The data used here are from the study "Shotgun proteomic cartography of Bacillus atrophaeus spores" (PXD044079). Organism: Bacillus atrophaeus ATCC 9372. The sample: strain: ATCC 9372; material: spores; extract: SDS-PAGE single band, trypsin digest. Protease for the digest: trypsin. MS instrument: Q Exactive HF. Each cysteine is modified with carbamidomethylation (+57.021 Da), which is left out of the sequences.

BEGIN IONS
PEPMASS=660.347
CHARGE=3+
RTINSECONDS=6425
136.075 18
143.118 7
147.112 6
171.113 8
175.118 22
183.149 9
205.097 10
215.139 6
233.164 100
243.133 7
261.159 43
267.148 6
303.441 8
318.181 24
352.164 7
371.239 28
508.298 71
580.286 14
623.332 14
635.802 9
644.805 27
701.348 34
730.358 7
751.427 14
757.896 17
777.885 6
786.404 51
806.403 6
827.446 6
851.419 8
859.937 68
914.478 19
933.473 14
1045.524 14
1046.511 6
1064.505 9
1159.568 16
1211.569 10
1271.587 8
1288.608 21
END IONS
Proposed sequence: LFFGLIENMYKDHPVR (secure, 99%)
Explained intensity: 92%; Bonds covered: 14 of 15; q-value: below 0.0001; Taxon: Bacillus atrophaeus
Marked peaks:
  233.164 a(2)
  508.298 y(4)
  859.937 y(14)(2+)
  786.404 y(13)(2+)
  261.159 b(2)
  701.348 y(11)(2+)
  371.239 y(3)
  644.805 y(10)(2+)
  318.181 internal-FGL
  175.118 y(1)
  1288.608 y(10)
  914.478 y(7)
  136.075 imm. Y
  757.896 y(12)(2+)
  1159.568 y(9)
  1045.524 y(8)
  580.286 y(9)(2+)
  933.473 y(15)(2+)
  751.427 y(6)
  623.332 y(5)
  1211.569 b(10)-17
  205.097 internal-FG
  635.802 y(10)-18(2+)
  171.113 internal-GL
  1271.587 y(10)-17
  851.419 y(14)-17(2+)
  143.118 internal-GL-28
  352.164 internal-FFG
  243.133 internal-IE
  777.885 y(13)-17(2+)
  215.139 internal-IE-28